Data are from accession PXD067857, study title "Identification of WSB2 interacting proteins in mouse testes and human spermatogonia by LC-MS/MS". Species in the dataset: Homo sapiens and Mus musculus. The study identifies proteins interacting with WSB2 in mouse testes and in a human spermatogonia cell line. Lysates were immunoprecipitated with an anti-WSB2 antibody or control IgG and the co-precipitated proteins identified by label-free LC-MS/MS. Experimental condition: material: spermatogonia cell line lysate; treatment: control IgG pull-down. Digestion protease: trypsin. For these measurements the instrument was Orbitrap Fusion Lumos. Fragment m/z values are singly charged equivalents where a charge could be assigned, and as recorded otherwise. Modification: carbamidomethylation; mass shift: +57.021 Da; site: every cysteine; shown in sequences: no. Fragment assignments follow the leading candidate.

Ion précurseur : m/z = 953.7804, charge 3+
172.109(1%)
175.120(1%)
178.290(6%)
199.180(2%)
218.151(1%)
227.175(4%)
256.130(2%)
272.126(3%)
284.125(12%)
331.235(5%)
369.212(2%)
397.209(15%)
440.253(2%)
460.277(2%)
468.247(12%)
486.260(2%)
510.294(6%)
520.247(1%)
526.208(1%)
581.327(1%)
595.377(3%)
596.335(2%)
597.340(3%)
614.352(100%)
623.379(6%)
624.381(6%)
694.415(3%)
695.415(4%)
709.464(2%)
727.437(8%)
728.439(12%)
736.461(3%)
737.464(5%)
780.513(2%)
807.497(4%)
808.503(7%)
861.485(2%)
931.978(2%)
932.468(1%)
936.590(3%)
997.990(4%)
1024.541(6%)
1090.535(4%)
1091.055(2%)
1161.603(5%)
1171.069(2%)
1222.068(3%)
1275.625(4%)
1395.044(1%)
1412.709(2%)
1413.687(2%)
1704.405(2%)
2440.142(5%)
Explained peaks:
mz,ion
614.352,y5-18
1024.541,y8
1161.603,y9
1090.535,y18^2
1275.625,y10
272.126,b3
861.485,y7
1412.709,y11
931.978,y15^2
175.120,y1
520.247,b5
Rank 1: GDVFTCSVMHEALHNHYTQK(ac)SISR
Conf.: doubtful
Not ruled out: none in contention
Neutral mass: 2858.319 Da